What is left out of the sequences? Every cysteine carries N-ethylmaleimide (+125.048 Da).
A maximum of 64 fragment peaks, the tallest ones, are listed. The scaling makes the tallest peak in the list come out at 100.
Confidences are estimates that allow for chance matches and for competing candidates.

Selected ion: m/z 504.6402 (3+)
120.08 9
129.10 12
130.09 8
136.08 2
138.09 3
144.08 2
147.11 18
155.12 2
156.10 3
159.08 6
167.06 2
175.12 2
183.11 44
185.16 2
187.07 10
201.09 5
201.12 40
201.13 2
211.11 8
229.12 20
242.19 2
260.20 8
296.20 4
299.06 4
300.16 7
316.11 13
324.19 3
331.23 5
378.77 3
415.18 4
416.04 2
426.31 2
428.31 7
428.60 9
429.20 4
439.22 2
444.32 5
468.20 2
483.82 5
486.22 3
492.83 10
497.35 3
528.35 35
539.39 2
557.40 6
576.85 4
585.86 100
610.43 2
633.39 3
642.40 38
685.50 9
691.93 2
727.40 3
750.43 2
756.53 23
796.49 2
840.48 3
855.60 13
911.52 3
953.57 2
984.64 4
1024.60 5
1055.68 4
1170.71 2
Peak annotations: 147.11 = y1+ +K, 260.20 = y2+ +L, 331.23 = y3+ +A, 444.32 = y4+ +L, 557.40 = y5+ +L, 685.50 = y6+ +K, 756.53 = y7+ +A, 378.77 = y7++, 855.60 = y8+ +V, 428.31 = y8++, 984.64 = y9+ +E, 492.83 = y9++, 1055.68 = y10+ +A, 528.35 = y10++, 1170.71 = y11+ +D, 585.86 = y11++, 642.40 = y12++ +I, 428.60 = y12+++, 691.93 = y13++ +V, 229.12 = b2+ +EV, 129.10 = y1-H2O+, 130.09 = y1-NH3+, 242.19 = y2-H2O+, 426.31 = y4-H2O+, 483.82 = y9-H2O++, 576.85 = y11-H2O++, 633.39 = y12-H2O++, 211.11 = b2-H2O+, 324.19 = b3-H2O+, 439.22 = b4-H2O+, 201.12 = a2+, 159.08 = int(DA-CO), 187.07 = int(DA), 201.09 = int(AE), 300.16 = int(IDA), 316.11 = int(DAE), 415.18 = int(DAEV), 429.20 = int(IDAE)
Peptide: EVIDAEVAKLLALK
Confidence: 0.99
Molecular formula: C69H122N16O21; Matched intensity: 80%; Bond coverage: 13 of 13; Precursor neutral mass: 1510.899 Da; Order taken from the database: none

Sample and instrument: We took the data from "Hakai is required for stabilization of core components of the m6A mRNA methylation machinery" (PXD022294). The sample comes from Drosophila melanogaster. Sample conditions: strain: S2R+; material: cells; genotype: control knockdown (lacZ dsRNA). For digestion, trypsin was used. Precursors were fragmented using HCD; instrument: Q Exactive Plus.